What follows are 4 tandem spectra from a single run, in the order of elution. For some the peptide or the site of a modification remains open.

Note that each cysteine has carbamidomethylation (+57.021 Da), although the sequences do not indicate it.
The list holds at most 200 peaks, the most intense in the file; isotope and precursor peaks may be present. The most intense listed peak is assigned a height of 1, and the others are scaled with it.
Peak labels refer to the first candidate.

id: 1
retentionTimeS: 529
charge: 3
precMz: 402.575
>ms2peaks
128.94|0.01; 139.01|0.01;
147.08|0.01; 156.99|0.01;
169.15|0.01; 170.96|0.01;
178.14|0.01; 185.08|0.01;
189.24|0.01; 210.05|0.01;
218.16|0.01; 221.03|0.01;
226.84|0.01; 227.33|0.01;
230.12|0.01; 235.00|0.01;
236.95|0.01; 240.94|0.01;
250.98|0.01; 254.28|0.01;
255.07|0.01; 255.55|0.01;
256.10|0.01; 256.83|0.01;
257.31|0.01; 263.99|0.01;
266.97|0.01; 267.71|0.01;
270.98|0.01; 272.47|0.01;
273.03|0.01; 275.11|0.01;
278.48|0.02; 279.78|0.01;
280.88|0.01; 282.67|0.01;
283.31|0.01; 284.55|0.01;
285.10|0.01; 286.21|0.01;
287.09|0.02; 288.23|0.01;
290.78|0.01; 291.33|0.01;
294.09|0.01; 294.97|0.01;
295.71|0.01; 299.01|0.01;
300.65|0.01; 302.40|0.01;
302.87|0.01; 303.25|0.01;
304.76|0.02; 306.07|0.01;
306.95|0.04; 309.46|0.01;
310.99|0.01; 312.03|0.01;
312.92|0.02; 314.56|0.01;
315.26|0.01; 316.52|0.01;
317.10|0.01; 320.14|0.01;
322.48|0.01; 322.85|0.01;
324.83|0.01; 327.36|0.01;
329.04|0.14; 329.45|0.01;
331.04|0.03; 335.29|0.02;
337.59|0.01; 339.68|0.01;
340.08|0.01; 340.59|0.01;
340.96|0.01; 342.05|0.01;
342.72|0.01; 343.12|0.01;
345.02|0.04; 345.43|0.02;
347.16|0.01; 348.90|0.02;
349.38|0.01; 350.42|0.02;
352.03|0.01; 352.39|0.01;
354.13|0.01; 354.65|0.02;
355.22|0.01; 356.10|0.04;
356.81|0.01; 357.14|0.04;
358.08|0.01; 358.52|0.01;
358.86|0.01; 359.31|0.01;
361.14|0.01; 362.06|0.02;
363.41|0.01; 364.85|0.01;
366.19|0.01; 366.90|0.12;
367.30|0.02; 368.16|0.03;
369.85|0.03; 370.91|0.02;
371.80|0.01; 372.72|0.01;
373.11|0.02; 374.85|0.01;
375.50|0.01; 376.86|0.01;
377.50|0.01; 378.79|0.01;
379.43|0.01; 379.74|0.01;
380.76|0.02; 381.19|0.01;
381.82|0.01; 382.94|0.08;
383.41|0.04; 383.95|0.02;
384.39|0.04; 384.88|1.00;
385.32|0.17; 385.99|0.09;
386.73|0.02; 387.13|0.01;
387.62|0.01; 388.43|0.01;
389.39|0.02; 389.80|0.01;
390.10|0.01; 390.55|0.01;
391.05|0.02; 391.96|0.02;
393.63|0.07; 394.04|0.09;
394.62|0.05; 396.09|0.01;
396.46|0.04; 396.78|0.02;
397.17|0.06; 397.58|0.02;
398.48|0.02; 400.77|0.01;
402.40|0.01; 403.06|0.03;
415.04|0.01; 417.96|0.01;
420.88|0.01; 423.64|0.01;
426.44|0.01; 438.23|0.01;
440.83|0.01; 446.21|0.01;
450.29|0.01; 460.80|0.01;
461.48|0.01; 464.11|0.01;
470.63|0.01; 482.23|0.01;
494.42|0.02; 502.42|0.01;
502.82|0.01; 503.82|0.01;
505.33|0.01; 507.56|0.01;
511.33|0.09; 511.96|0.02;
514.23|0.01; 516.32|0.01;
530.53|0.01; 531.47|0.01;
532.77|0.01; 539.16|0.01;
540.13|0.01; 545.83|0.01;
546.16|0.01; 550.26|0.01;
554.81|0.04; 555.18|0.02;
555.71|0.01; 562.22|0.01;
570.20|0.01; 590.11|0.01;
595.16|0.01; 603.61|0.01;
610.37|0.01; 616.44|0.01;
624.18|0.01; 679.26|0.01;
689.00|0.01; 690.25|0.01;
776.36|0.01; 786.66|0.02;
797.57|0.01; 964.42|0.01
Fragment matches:
511.33  b4
384.88  b7^2 +VAS
Interpretation: RPTRVASYKK, likely, 80%

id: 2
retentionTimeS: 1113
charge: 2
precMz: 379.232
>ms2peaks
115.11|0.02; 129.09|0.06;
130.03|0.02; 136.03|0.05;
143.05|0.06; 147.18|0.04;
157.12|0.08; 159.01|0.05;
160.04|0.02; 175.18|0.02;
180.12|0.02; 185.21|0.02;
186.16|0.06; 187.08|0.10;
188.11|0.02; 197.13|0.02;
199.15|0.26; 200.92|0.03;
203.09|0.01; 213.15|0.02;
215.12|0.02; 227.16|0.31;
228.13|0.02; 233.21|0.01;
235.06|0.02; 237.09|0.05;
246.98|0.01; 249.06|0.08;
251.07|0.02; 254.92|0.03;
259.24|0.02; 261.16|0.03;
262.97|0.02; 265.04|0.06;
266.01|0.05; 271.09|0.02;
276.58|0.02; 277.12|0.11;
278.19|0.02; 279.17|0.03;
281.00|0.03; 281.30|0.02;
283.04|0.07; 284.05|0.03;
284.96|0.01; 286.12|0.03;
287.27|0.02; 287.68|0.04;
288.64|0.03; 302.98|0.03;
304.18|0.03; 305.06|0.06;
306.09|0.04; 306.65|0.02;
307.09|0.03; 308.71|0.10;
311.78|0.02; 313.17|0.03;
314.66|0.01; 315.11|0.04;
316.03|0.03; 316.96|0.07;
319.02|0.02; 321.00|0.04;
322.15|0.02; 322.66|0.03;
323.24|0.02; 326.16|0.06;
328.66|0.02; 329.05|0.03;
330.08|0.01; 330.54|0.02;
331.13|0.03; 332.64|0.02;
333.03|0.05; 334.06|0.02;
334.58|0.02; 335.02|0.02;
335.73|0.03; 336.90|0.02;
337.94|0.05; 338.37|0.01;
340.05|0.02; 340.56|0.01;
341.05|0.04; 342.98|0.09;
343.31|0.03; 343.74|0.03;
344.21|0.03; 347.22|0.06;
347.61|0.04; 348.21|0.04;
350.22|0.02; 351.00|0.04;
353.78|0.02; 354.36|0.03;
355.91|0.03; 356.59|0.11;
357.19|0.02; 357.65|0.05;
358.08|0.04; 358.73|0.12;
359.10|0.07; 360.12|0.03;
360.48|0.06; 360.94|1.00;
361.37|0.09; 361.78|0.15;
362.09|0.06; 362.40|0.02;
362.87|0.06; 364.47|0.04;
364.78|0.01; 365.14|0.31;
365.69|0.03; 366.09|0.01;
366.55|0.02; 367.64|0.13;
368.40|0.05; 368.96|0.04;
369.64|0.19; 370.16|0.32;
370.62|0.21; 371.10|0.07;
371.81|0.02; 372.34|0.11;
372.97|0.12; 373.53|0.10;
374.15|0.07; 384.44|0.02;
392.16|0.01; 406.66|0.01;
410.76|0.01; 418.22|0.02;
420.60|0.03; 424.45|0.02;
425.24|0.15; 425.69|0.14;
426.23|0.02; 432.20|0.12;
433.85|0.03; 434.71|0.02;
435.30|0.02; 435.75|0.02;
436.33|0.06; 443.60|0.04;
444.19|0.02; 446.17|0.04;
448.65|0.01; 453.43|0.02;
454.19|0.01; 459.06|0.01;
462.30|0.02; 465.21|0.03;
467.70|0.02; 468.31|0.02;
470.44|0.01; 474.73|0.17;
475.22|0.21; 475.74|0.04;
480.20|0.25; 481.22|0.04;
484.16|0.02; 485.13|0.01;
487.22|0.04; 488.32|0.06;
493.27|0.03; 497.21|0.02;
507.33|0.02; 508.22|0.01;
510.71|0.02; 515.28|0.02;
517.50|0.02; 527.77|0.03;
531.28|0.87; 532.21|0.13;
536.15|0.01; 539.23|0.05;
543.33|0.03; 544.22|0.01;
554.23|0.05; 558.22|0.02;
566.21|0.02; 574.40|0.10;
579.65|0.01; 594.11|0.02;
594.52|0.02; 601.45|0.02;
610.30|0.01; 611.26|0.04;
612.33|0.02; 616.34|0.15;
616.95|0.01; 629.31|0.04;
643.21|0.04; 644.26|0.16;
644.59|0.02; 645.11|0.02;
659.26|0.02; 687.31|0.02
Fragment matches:
475.22  y5
Interpretation: KPGSGIAK, likely, 70%

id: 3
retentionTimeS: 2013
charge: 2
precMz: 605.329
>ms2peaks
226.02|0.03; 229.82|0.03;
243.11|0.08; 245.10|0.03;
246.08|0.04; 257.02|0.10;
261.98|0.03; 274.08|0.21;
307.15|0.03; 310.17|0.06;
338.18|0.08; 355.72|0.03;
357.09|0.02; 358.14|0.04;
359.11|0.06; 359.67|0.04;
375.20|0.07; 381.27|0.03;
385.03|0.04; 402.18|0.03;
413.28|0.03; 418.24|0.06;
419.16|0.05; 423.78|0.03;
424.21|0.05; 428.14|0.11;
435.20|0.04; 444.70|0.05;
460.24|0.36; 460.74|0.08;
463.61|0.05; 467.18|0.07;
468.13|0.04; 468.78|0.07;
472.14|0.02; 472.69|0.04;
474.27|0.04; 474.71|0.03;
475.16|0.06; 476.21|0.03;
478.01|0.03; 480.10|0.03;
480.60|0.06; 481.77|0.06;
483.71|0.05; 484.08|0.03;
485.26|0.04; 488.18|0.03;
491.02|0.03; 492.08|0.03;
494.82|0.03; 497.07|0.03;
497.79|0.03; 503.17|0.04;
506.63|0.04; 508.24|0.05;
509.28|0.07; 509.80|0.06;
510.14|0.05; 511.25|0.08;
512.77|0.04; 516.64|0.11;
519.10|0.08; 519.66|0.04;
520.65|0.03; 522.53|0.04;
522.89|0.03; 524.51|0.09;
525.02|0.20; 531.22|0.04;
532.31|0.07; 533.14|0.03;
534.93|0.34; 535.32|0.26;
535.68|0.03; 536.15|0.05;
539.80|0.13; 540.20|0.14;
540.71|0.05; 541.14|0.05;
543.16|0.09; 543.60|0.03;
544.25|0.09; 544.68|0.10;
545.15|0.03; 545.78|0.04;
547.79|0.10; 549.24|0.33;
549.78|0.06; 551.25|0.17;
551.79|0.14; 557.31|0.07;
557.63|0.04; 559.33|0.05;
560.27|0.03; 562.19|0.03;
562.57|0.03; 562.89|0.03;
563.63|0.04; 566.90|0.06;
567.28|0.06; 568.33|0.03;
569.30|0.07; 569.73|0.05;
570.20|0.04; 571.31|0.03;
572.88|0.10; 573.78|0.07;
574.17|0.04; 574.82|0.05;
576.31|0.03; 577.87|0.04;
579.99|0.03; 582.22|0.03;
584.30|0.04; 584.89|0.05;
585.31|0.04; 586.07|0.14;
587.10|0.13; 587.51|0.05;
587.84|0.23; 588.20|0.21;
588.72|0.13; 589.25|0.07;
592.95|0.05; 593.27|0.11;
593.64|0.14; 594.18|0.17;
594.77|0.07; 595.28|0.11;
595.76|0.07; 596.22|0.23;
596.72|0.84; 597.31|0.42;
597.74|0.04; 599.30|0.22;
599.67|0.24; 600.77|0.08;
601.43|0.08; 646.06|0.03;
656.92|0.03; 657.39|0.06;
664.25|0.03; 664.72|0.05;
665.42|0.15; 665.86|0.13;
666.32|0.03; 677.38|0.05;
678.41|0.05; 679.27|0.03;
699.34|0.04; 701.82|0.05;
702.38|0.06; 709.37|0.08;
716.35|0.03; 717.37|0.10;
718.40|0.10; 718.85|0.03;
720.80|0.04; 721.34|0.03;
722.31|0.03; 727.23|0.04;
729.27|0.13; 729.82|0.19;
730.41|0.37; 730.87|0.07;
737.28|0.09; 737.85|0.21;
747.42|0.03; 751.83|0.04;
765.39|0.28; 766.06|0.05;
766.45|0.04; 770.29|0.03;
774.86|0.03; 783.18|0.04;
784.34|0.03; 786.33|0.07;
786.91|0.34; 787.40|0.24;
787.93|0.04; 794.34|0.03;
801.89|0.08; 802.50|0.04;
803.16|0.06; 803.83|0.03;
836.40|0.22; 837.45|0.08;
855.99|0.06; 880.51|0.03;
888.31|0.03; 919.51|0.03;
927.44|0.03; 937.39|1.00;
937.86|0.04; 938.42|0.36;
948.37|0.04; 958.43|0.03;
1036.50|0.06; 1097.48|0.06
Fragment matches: no ion series assigned
Interpretation: no confident match

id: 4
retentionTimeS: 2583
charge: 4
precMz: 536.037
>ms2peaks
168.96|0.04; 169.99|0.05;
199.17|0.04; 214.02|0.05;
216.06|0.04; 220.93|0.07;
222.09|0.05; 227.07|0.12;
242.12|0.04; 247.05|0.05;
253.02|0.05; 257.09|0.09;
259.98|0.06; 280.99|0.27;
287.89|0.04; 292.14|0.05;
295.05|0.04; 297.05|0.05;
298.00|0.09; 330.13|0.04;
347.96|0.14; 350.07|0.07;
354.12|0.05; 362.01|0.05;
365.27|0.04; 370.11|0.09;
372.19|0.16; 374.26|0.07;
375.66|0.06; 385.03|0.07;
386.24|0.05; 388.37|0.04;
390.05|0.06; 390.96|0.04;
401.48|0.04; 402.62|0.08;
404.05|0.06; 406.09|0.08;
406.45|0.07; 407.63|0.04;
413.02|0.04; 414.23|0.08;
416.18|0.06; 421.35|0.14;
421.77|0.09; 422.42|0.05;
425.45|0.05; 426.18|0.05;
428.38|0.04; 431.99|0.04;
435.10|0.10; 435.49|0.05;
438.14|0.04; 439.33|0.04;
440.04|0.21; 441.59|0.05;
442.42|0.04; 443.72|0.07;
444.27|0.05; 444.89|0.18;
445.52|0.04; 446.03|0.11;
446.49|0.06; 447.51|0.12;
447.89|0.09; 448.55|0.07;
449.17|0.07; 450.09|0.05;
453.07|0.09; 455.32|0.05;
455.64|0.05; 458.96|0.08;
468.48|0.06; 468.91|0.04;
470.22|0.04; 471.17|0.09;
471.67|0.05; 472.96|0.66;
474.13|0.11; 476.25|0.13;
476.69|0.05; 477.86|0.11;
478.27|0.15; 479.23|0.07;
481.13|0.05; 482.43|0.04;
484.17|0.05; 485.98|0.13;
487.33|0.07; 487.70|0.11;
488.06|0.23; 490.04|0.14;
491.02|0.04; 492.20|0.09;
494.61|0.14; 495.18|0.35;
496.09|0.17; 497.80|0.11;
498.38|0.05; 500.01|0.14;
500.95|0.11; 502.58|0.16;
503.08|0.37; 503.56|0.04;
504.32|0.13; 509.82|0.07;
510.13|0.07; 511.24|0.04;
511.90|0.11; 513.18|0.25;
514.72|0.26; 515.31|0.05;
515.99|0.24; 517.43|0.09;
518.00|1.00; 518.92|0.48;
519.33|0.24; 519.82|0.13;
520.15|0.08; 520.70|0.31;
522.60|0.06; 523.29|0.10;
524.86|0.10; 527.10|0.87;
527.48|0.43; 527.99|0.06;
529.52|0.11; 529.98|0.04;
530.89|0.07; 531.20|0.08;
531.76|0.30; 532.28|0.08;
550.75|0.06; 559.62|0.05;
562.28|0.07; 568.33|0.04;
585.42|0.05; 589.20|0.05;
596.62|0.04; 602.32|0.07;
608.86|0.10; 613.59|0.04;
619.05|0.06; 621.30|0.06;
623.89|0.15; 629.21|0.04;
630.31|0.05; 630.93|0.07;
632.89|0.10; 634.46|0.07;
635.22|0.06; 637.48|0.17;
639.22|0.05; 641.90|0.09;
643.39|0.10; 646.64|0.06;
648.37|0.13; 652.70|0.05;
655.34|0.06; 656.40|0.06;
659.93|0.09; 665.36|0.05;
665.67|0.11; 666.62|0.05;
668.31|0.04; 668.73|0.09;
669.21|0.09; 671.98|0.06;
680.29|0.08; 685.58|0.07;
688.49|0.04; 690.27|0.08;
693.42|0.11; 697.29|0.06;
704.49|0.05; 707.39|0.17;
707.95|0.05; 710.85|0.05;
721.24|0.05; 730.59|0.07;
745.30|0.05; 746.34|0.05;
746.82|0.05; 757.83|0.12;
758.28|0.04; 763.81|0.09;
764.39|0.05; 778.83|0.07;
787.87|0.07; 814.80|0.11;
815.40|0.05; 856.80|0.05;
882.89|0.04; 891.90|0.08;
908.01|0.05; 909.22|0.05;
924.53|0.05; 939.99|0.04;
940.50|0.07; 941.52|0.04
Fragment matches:
472.96  y4
495.18  b4
490.04  b9^2
891.90  b16^2
370.11  a3
531.76  p-18^4
474.13  y4 13C
Interpretation: WPNPDAPISSTFELINVIK, possible, 45%

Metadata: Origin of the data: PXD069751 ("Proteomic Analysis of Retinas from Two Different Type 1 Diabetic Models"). Sample source (organism): Mus musculus. Digestion was done with trypsin. How were the spectra acquired? On Orbitrap Eclipse, using CID. Fragments were measured at unit resolution, so match them within 0.5 m/z.